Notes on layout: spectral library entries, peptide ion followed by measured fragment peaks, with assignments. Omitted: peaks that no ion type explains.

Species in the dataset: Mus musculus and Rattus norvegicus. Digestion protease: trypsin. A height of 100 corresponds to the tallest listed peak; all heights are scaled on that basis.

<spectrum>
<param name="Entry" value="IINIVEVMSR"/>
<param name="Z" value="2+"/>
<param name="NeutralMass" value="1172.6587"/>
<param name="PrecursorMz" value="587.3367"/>
<mass_to_charge>102.055 175.119 199.180 200.139 201.122 227.175 228.133 229.117 245.125 262.150 327.202 341.217 393.190 426.305 440.287 454.302 456.242 492.259 603.289 621.301 720.368 833.453 947.495 1060.577</mass_to_charge>
<int>3 9 70 20 4 27 16 3 3 5 4 43 5 7 2 6 3 16 3 34 75 25 100 9</int>
<ion>"imm. E" "y1" "a2" "int IN-CO" "int VE-CO" "b2" "int IN" "int VE" "y2-NH3" "y2" "int NIV" "b3" "y3" "a4" "int INIV" "b4" "int NIVE" "y4" "y5-H2O" "y5" "y6" "y7" "y8" "y9"</ion>
</spectrum>
Confidence: 0.99

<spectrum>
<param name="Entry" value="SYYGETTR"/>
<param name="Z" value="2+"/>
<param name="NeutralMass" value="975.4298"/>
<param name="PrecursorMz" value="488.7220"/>
<mass_to_charge>102.055 112.085 136.075 158.092 175.119 221.092 223.107 251.102 259.140 276.163 363.673 377.215 506.254 545.261 546.253 563.276 708.330 709.317 726.339</mass_to_charge>
<int>2 2 46 5 19 2 100 15 3 3 1 9 7 2 2 47 2 3 78</int>
<ion>"imm. E" "imm. R-NH3" "imm. Y" "y1-NH3" "y1" "int YG" "a2" "b2" "y2-NH3" "y2" "y6 2+" "y3" "y4" "y5-H2O" "y5-NH3" "y5" "y6-H2O" "y6-NH3" "y6"</ion>
</spectrum>
Confidence: 0.99

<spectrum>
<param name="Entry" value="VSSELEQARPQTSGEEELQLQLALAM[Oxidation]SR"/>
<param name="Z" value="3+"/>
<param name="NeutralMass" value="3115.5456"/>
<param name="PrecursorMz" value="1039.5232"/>
<mass_to_charge>175.118 187.107 225.123 242.149 243.133 262.150 304.114 330.164 345.187 370.207 403.181 409.185 416.224 417.199 480.222 516.266 529.307 593.306 600.348 664.342 713.430 777.425 841.484 905.484 929.424 954.574 985.962 1000.502 1018.569 1049.992 1082.631 1106.534 1129.602 1137.080 1146.627 1225.613 1236.625 1259.699 1269.134 1301.151 1357.679 1413.682 1599.753</mass_to_charge>
<int>10 8 8 30 9 15 10 8 8 8 10 26 15 13 65 8 21 51 33 100 31 67 36 88 20 28 11 77 70 24 23 16 10 13 47 15 11 15 10 14 11 12 10</int>
<ion>"y1" "b2" "int EL-H2O" "int LQ" "int EL" "y2" "int SSE" "int SEL" "y3-CH4SO" "int QLQ" "b4" "y3" "y4-CH4SO" "int SSEL" "y4" "b5" "y5-CH4SO" "y5" "y6-CH4SO" "y6" "y7-CH4SO" "y7" "y8-CH4SO" "y8" "b17 2+" "y9-CH4SO" "b18 2+" "b9" "y9" "b19 2+" "y10-CH4SO" "b20 2+" "y10-NH3" "y20 2+" "y10" "b11" "y22 2+" "y11" "y23-CH4SO 2+" "y23 2+" "y24 2+" "b13" "b15"</ion>
</spectrum>
Confidence: 0.99

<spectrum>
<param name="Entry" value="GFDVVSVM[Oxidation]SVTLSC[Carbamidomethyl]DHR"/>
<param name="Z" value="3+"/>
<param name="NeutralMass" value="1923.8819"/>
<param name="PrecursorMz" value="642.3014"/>
<mass_to_charge>120.081 159.112 171.148 175.118 177.102 187.107 199.143 205.096 215.102 235.074 247.109 263.102 268.164 286.175 312.177 314.169 316.132 320.123 334.141 391.195 419.190 421.175 433.211 490.263 518.261 537.748 579.269 587.232 602.265 611.266 628.802 660.801 672.320 674.264 704.319 721.857 744.845 753.850 787.347 860.896 870.387 888.396 987.461 1056.482 1074.494 1157.541 1221.532 1343.635</mass_to_charge>
<int>47 10 6 10 100 30 4 45 15 5 7 7 8 4 43 4 7 79 14 13 14 4 5 3 3 3 5 8 4 17 3 8 6 30 17 5 3 12 18 5 3 60 13 4 32 10 13 3</int>
<ion>"imm. F" "int VS-CO" "int VV-CO" "y1" "a2" "int VS" "int VV" "b2" "int DV" "int M[Oxidation]S" "int VM[Oxidation]" "int FD" "int VVS-H2O" "int VVS" "y2" "int DVV" "int SVM[Oxidation]-H2O" "b3" "int SVM[Oxidation]" "a4" "b4" "int SVM[Oxidation]S" "int VSVM[Oxidation]" "a5" "b5" "y9 2+" "y10-CH4SO 2+" "y4" "y10-H2O 2+" "y10 2+" "y11-CH4SO 2+" "y11 2+" "y12-CH4SO 2+" "y5" "y12 2+" "y13-CH4SO 2+" "y13-H2O 2+" "y13 2+" "y6" "y15 2+" "y7-H2O" "y7" "y8" "y9-H2O" "y9" "y10-CH4SO" "y10" "y12-CH4SO"</ion>
</spectrum>
Confidence: 0.99